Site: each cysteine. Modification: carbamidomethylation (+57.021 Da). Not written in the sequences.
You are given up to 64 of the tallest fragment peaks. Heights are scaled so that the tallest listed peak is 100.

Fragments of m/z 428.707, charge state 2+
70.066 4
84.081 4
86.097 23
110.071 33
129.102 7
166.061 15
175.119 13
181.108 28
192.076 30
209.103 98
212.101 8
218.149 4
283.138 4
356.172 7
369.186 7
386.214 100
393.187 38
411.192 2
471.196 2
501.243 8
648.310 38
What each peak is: 386.214 is y3, 209.103 is b2, 648.310 is y5, 393.187 is y6++, 110.071 is imm. H, 181.108 is a2, 175.119 is y1, 212.101 is internal PN, 501.243 is y4, 369.186 is y3-NH3, 356.172 is b3, 70.066 is imm. P, 471.196 is b4
Putative peptide: AHFDPNR (near certain, 99%)
Modified residues: none | Calculated mass: 855.3987 Da | Matched intensity: 81% | Backbone bonds with an ion: 5 of 6 | Protein: Biotin synthase (bioB, Q88QX2) | Protein positions: 39-45 | Measured neutral mass: 855.399 Da

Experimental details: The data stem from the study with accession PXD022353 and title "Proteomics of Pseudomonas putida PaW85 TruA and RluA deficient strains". Organism of origin: Pseudomonas putida KT2440. Sample details: strain: PaW85 (KT2440 isogenic); material: whole cells; genotype: truA deletion; medium: M9 glucose + casamino acids; time: mid-log phase. The enzyme used for digestion was trypsin. Which instrument? LTQ Orbitrap XL.